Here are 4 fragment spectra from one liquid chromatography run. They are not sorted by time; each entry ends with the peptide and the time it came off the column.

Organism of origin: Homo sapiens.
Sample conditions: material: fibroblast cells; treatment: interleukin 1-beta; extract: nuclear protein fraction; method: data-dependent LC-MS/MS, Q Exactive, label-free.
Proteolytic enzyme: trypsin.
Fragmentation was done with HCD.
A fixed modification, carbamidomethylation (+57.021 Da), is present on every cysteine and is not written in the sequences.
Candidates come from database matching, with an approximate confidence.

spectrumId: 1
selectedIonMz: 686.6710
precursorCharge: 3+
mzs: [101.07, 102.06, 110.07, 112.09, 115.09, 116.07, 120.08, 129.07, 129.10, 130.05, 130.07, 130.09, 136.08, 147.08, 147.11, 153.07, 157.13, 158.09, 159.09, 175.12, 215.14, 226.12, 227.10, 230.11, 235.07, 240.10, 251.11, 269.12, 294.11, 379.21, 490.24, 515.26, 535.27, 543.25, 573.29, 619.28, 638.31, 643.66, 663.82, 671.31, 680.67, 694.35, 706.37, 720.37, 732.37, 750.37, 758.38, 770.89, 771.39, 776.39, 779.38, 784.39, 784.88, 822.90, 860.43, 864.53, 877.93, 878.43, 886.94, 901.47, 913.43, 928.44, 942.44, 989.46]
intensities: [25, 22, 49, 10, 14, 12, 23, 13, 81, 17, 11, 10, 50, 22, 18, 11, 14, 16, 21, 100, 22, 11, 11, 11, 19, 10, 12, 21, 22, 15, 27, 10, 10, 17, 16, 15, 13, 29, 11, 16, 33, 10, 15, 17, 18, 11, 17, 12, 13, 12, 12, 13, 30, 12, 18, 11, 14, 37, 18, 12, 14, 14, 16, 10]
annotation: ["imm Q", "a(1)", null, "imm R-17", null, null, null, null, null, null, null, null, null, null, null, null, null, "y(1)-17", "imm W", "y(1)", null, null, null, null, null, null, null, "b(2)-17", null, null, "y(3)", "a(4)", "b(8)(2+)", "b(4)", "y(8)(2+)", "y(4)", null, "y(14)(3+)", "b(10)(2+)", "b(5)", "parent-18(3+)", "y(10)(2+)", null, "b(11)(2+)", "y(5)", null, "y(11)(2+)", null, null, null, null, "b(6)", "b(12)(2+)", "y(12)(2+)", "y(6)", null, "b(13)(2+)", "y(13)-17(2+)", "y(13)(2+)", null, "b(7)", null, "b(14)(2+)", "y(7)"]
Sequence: ERQEQLEREQLEWER
Posterior probability: 99%
Recorded at 45.8 min

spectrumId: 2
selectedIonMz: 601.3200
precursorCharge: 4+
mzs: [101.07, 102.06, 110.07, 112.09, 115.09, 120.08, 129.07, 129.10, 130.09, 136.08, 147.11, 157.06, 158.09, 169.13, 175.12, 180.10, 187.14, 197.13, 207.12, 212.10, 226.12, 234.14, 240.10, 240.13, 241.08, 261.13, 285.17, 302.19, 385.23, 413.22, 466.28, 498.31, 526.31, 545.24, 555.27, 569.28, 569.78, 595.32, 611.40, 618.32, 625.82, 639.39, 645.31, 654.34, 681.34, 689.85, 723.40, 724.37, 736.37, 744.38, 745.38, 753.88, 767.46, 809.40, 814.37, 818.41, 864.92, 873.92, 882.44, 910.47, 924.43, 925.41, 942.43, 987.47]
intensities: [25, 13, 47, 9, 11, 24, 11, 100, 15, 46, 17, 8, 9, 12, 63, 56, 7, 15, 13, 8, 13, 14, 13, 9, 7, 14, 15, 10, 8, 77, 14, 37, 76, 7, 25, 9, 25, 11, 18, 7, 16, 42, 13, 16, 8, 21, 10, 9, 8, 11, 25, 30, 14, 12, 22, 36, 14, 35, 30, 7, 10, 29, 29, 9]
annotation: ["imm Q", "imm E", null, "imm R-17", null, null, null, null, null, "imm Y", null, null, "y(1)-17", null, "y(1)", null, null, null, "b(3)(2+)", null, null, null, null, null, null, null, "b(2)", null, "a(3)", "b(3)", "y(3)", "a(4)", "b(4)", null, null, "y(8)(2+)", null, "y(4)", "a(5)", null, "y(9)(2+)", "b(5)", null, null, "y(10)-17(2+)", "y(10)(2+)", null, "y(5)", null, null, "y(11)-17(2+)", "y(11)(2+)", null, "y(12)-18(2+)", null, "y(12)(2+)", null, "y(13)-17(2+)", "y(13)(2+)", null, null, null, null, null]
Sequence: RQQLLQEQQLREQEEYKR
Posterior probability: 99%
Recorded at 19.4 min

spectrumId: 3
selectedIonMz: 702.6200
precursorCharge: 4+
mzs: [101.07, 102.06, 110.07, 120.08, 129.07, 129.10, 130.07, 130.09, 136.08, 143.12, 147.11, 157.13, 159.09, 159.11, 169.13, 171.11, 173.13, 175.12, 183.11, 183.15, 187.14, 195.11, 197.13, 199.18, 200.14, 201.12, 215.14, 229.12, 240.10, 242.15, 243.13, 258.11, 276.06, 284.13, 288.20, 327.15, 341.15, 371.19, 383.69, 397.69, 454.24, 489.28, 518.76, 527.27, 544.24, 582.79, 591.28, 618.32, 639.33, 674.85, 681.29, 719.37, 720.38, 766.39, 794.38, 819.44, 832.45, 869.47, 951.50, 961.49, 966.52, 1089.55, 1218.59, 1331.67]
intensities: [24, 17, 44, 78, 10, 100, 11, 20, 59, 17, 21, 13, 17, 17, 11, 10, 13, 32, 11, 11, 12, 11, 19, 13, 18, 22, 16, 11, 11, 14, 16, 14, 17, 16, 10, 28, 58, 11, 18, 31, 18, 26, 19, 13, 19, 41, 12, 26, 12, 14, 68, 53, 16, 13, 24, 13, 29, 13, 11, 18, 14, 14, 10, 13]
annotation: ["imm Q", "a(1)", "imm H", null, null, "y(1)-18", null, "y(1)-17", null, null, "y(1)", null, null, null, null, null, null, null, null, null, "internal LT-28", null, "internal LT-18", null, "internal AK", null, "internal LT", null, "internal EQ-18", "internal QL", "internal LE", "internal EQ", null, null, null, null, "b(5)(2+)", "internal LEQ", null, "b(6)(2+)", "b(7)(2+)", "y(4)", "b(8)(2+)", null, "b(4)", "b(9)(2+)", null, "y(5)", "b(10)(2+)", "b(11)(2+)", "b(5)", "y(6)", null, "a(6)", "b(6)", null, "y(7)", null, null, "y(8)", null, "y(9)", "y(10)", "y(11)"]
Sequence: EREEHLLEQLAKLEQELTEGREK
Posterior probability: 98%
Recorded at 190.3 min

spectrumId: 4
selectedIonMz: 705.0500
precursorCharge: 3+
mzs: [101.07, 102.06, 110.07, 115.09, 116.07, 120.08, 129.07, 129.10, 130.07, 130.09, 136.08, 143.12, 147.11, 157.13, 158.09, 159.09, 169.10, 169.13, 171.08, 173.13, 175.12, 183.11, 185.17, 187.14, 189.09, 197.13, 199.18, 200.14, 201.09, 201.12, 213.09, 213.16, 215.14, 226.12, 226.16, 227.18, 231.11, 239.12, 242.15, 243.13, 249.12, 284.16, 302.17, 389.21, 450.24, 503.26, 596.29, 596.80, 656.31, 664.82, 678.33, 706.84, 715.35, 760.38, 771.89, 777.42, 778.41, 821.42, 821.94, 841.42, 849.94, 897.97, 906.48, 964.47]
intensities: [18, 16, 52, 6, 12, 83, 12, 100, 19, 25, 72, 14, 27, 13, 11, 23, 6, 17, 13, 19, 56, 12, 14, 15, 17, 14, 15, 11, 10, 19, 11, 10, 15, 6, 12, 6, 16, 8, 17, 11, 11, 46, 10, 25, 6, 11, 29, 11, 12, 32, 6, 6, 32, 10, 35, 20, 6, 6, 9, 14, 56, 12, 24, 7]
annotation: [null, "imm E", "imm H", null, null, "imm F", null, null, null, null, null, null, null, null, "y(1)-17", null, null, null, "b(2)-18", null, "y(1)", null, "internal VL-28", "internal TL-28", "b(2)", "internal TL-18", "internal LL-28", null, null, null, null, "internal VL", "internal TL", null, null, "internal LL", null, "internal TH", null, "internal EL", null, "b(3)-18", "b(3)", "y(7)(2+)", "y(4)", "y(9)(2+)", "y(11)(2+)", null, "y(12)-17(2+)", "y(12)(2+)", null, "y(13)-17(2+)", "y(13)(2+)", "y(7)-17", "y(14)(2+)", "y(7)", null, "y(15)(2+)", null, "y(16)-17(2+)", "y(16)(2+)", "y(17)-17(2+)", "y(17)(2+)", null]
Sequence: STLLGVLTHGELDNGRGFAR
Posterior probability: 90%
Recorded at 140.1 min